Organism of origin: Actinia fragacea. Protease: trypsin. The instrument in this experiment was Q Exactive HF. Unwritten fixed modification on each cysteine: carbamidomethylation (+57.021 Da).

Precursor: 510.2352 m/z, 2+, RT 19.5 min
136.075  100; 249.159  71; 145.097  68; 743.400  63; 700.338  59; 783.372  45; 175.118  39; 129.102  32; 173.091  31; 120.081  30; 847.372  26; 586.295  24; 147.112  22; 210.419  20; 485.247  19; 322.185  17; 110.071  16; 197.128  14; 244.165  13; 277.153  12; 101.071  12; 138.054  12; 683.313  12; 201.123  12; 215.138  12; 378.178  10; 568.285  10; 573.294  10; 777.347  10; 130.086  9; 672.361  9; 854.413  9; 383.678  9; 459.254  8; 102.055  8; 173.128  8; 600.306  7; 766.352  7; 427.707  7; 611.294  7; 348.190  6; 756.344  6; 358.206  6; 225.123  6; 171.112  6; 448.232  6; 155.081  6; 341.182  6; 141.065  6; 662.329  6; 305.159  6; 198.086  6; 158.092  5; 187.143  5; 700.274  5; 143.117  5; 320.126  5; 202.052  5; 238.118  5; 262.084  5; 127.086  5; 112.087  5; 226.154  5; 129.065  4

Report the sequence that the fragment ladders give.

The precursor m/z of 510.2352 at charge 2+ translates to a neutral mass of 1018.456 Da.

y series | from C-terminus | start H2O + H+ (19.018):
y1 175.118: +156.100 = R
y2 322.185: +147.067 = F
y3 485.247: +163.062 = Y
y4 586.295: +101.048 = T
y5 700.338: +114.043 = N
y6 847.372: +147.034 = M(+15.99)
The last y ion falls 172.09 short of MH+, which corresponds to a mass that would fit A + T

Beginning at a proton (1.007), read the b ions from the N-terminus:
b2 173.091: +172.084 = a mass that would fit A + T
b3 320.126: +147.035 = M(+15.99)

These steps get as far as <172.084>M[Oxidation]NTYFR, leaving the gaps open.

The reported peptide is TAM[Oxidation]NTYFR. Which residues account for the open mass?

TA accounts for the 172.084 gap (calc. 172.085).
Whole peptide: calculated 1018.454 Da, measured 1018.456.

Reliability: 99%
Ion assignments: 136.075 is immonium Y | 145.097 is a2 | 700.338 is y5 | 783.372 is y6-CH4SO | 175.118 is y1 | 173.091 is b2 | 120.081 is immonium F | 847.372 is y6 | 586.295 is y4 | 485.247 is y3 | 322.185 is y2 | 683.313 is y5-NH3 | 568.285 is y4-H2O | 854.413 is y7-CH4SO | 155.081 is b2-H2O | 305.159 is y2-NH3 | 158.092 is y1-NH3 | 320.126 is b3 | 262.084 is int M[Oxidation]N | 112.087 is immonium R-NH3